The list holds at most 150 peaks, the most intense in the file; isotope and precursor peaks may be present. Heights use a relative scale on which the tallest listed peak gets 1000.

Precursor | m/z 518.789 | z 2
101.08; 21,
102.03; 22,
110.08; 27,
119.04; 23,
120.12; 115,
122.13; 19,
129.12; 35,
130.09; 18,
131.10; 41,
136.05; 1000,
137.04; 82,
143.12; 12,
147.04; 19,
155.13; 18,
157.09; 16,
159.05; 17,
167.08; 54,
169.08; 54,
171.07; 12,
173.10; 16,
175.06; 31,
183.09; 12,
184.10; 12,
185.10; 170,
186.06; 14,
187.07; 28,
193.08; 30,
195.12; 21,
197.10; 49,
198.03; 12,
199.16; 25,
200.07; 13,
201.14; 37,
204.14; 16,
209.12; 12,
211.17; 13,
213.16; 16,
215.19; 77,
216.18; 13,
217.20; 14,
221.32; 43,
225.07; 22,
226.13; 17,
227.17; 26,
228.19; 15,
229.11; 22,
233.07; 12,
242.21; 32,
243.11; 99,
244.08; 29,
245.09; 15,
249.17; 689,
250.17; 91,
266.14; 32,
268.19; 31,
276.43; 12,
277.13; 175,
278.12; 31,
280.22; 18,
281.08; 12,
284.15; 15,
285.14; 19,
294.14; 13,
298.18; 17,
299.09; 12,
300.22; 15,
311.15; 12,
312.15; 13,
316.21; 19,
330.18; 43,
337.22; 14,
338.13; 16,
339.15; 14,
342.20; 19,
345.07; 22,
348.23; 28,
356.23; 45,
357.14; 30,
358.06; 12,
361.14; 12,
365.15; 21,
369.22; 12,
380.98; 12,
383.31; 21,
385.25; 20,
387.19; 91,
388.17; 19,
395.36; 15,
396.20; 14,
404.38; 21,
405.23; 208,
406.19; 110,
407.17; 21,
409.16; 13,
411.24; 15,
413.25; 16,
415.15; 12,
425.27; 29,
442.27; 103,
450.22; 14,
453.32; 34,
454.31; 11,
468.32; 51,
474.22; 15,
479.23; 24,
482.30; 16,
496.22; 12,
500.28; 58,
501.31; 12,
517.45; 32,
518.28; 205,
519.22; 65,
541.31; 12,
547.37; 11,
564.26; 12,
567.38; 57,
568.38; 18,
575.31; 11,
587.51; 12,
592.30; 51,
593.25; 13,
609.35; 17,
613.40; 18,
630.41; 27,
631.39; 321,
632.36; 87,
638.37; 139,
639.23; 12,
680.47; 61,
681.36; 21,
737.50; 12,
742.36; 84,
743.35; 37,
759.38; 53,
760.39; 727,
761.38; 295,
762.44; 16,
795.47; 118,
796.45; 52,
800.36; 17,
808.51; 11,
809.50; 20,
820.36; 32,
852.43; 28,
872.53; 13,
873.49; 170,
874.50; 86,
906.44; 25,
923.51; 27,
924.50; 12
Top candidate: YLELLGYR(+10.01), probability 99%
Cleavages seen: 6 of 7
Organism: Homo sapiens
Measured neutral mass: 1035.563 Da
Residues whose order the peaks leave open: none
Peak annotations: 167.08 y1-H2O; 185.10 y1; 249.17 a2; 277.13 b2; 330.18 y2-H2O; 348.23 y2; 387.19 y3-H2O; 405.23 y3; 406.19 b3; 407.17 b3 M+1; 500.28 y4-H2O; 501.31 y4-H2O M+1; 631.39 y5; 632.36 b5; 742.36 y6-H2O; 760.39 y6; 761.38 y6 M+1; 852.43 b7; 873.49 y7; 874.50 y7 M+1

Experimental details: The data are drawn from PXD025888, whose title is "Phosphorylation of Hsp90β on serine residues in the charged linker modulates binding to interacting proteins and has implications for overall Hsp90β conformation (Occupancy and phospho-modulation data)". Sample: Homo sapiens. Instrument | Orbitrap Fusion. Fragments were measured at unit resolution, so match them within 0.5 m/z.